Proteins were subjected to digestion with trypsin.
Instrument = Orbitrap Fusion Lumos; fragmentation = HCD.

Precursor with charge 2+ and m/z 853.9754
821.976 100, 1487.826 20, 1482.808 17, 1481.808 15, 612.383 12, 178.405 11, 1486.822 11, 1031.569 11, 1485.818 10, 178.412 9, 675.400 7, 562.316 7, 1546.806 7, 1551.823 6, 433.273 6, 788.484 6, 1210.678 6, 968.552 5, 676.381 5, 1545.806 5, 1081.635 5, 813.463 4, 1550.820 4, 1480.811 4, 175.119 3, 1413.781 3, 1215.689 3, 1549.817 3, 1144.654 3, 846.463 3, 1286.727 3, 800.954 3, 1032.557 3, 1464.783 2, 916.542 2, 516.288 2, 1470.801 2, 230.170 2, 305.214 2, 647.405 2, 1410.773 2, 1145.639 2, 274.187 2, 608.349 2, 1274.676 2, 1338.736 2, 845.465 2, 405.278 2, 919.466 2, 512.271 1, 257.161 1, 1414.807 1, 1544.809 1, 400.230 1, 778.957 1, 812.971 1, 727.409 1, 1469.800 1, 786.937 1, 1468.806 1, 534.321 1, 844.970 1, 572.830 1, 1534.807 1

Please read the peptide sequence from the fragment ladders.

Precursor neutral mass is 1705.936 Da (m/z 853.9754, charge state 2+).

y ladder (C-terminus first), start = water + proton (19.018):
y1 175.119: +156.101 = R
y2 274.187: +99.068 = V
y? 676.381: +402.194 = unidentified residues
y? 919.466: +243.085 = possibly D + Q, or E + N, or G + W (order not shown)
y? 1032.557: +113.091 = L/I
y? 1145.639: +113.082 = L/I
y? 1274.676: +129.037 = E
End of the y ladder to MH+: 432.27 = Q with the terminal +304.21

b fragments, read from the N-terminus, starting with one proton (1.007):
b1 433.273: +432.266 = Q with the terminal +304.21
b2 562.316: +129.043 = E
b3 675.400: +113.084 = L/I
b4 788.484: +113.084 = L/I
b5 916.542: +128.058 = Q
b6 1031.569: +115.027 = D
b7 1144.654: +113.085 = L/I
b8 1215.689: +71.035 = A
b9 1286.727: +71.038 = A
MH+ - H2O - last b ion: 402.21 = unidentified residues

Given the precursor mass, the b ion at 1286.727 and the y ion at 274.187 break bonds that are 147.04 apart: M(+15.99)

Result: [TMTpro]-QEIIQDLAAM[Oxidation]VR, 1705.936 Da (calculated). The steps do not tell L from I, so the letters chosen there are not shown by the ladders.

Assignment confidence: 0.95
Peaks accounted for:
- y(1) +R, 175.119
- y(2) +V, 274.187
- y(6), 676.381
- y(8) +QD, 919.466
- y(9) +I, 1032.557
- y(10) +I, 1145.639
- y(11) +E, 1274.676
- b(1) +[TMTpro]-Q, 433.273
- b(2) +E, 562.316
- b(3) +I, 675.400
- b(4) +I, 788.484
- b(5) +Q, 916.542
- b(6) +D, 1031.569
- b(7) +L, 1144.654
- b(8) +A, 1215.689
- b(9) +A, 1286.727
- y(2)-NH3, 257.161
- y(6)-CH4SO, 612.383
- y(7)-CH4SO, 727.409
- y(9)-CH4SO, 968.552
- y(10)-CH4SO, 1081.635
- y(11)-CH4SO, 1210.678
- a(1), 405.278
- a(2), 534.321
- a(3), 647.405
- precursor-CH4SO++, 821.976
- precursor-H2O++, 844.970
- precursor-NH3++, 845.465
- whole tag, 305.214